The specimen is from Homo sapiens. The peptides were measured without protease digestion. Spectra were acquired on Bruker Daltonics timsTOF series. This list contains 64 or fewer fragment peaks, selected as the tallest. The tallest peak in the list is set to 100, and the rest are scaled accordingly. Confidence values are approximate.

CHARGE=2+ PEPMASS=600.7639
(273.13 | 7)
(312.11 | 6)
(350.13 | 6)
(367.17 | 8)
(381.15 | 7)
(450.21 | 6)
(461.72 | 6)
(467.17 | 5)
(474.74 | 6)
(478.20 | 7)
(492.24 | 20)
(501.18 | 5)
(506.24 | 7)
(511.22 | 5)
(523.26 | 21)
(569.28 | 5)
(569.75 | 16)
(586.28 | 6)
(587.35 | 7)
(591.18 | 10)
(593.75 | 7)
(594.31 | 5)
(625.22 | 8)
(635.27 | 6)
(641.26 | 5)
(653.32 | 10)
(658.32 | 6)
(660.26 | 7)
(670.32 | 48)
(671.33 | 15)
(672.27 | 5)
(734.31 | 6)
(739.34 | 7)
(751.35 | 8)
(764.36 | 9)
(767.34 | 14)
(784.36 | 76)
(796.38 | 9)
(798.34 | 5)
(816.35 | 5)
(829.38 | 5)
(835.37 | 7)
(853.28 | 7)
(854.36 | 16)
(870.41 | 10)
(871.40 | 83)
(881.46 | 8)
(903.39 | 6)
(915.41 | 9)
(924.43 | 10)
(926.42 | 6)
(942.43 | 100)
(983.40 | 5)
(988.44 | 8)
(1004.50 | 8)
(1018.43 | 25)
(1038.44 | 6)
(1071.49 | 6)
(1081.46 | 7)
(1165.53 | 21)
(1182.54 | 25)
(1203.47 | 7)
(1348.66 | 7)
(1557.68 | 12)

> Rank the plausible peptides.
1) EEASNFRSNF (prob. 0.99)

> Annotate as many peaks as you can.
y8 (942.43), y7 (871.40), y6 (784.36), y5 (670.32), b9-17 (1018.43), y4 (523.26), y7-17 (854.36), y5 isotope (671.33), y6-17 (767.34), y8-18 (924.43), y4-17 (506.24), b6-18 (660.26), y3-17 (350.13), b3-18 (312.11), b8-18 (903.39), y9 (1071.49), b7-18 (816.35)

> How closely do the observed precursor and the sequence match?
The mass error is -6.2 ppm, as the calculated m/z is 600.7676.

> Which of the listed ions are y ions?
y4, y5, y6, y7, y8 and y9.

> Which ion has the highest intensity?
The signal at m/z 942.43 is annotated y8: the last 8 residues (ASNFRSNF), charge 1+.

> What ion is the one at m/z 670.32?
The peak at m/z 670.32 is y5: the last 5 residues (FRSNF), charge 1+.